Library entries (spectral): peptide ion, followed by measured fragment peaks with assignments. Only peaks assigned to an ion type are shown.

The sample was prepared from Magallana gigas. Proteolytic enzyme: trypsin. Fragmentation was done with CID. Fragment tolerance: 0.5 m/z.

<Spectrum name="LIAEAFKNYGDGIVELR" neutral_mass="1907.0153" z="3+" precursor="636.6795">
<MZ>199.3 288.3 417.4 427.2 516.4 517.4 554.5 611.9 629.5 640.4 686.5 697.0 705.9 741.7 746.6 784.5 801.6 802.5 805.8 811.1 832.4 841.8 858.5 859.5</MZ>
<int>25 84 154 24 999 167 37 111 68 43 126 868 100 101 165 20 75 36 124 99 97 904 63 31</int>
<annotation>"a2" "y2" "y3" "b4" "y4" "y4 13C" "b10++" "b11++" "y5" "b12++" "y6" "b13++" "y12++" "y13++" "b14++" "y7-NH3" "y7" "y7 13C" "y14++" "b15++" "y15-H2O++" "y15++" "y8" "y8 13C"</annotation>
</Spectrum>
Conf.: confident, 99%

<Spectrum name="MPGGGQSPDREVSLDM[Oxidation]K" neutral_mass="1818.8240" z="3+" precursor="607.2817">
<MZ>277.2 294.2 497.5 563.9 739.6 755.0 764.2 767.9 796.8 827.4 845.0 1298.7</MZ>
<int>44 141 39 999 31 23 536 58 500 22 443 27</int>
<annotation>"y2-NH3" "y2" "y8++" "y16+++" "y13++" "b15-H2O++" "b15++" "y14++" "y15++" "b9" "y16++" "b13"</annotation>
</Spectrum>
Conf.: confident, 99%

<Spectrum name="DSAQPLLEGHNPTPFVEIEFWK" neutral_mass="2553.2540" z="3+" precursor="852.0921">
<MZ>402.2 480.4 597.9 609.5 630.4 672.1 680.9 722.4 725.4 802.9 833.5 907.8 915.7 950.5 1038.3 1068.4 1077.4 1162.7 1194.6 1195.5 1360.6 1361.6</MZ>
<int>37 26 143 26 22 137 235 28 34 29 48 392 105 32 40 160 999 28 324 146 92 49</int>
<annotation>"b4" "y3" "y9++" "y4" "b12++" "b13-H2O++" "b13++" "y5" "b7" "b15++" "y6-H2O" "b17-H2O++" "y15++" "y7" "b19++" "y18-H2O++ or y18-NH3++" "y18++" "b11" "y9" "y9 13C" "b13" "b13 13C"</annotation>
</Spectrum>
Conf.: confident, 99%